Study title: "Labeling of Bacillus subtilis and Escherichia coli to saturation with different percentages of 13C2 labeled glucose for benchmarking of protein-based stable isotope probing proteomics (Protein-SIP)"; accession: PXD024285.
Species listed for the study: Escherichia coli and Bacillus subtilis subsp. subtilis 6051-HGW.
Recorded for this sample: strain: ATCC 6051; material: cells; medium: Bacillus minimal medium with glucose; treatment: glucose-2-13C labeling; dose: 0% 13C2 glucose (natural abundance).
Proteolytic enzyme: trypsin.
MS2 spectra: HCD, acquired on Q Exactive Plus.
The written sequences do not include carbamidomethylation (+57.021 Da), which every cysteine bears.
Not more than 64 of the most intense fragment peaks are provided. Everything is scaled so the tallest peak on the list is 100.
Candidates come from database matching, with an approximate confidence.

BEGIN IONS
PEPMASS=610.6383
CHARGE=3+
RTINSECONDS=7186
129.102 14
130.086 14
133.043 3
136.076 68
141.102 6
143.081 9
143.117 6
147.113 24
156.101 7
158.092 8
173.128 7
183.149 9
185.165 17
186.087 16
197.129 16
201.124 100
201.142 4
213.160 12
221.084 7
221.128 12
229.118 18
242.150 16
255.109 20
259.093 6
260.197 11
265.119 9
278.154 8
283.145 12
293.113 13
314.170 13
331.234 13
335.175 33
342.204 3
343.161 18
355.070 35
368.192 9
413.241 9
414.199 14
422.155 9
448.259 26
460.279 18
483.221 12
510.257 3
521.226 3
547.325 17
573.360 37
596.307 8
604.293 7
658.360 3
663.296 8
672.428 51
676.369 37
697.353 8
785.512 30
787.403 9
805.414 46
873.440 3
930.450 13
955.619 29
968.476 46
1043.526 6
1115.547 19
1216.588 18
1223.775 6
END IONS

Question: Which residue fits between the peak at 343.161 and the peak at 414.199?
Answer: The observed gap, 71.038, agrees with the residue mass of alanine (A), 71.037.

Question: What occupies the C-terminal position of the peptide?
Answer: It is lysine (K).

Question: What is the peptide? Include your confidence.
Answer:
1) DINASITFYEEVLGMK 99%

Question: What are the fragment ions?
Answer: 147.113 -> y1, 278.154 -> y2, 335.175 -> y3, 448.259 -> y4, 547.325 -> y5, 676.369 -> y6, 805.414 -> y7, 968.476 -> y8, 1115.547 -> y9, 1216.588 -> y10, 229.118 -> b2, 343.161 -> b3, 414.199 -> b4, 129.102 -> y1-H2O, 130.086 -> y1-NH3, 658.360 -> y6-H2O, 787.403 -> y7-H2O, 483.221 -> b5-H2O, 596.307 -> b6-H2O, 697.353 -> b7-H2O, 201.124 -> a2, 158.092 -> internal NA-CO, 185.165 -> internal VL-CO, 186.087 -> internal NA, 213.160 -> internal VL, 259.093 -> internal EE, 265.119 -> internal YE-CO, 293.113 -> internal YE, 342.204 -> internal EVL, 422.155 -> internal YEE, 521.226 -> internal YEEV, 136.076 -> immonium Y
Apparently also in the isolation window: AAVFGCGPIGLLVIEALK (3+, m/z 610.02): 143.081 -> b2, 242.150 -> b3, 260.197 -> y2, 331.234 -> y3, 460.279 -> y4, 573.360 -> y5, 663.296 -> b7, 672.428 -> y6, 785.512 -> y7, 930.450 -> b10, 955.619 -> y9